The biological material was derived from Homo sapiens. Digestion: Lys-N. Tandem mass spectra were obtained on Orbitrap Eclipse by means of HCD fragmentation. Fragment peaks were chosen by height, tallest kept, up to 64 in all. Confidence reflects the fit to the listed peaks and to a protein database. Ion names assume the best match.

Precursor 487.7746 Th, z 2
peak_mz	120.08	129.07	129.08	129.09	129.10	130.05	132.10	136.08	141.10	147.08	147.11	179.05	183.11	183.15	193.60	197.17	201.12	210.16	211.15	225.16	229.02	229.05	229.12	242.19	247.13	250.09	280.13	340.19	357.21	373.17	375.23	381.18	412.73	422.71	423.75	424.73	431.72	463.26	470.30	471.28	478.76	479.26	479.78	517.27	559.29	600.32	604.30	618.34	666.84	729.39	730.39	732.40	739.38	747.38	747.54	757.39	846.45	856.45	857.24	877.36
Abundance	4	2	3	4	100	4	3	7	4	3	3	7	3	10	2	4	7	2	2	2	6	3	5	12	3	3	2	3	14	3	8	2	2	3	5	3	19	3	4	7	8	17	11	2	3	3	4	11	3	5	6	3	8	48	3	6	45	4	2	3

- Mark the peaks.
  - 179.05: y1 +C[Carbamidomethyl]
- 250.09: y2 +A
- 618.34: y5 +LRV
- 747.38: y6 +E
- 846.45: y7 +V
- 357.21: b3 +KVE
- 470.30: b4 +L
- 729.39: y6-H2O
- 210.16: b2-H2O
- 211.15: b2-NH3
- 340.19: b3-NH3
- 479.26: prec-NH3++

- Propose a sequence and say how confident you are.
  KVELRVAC[Carbamidomethyl] 99%

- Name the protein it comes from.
  Copine-4 (CPNE4, Q96A23), residues 25 to 32.

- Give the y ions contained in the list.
  y1, y2, y5, y6 and y7.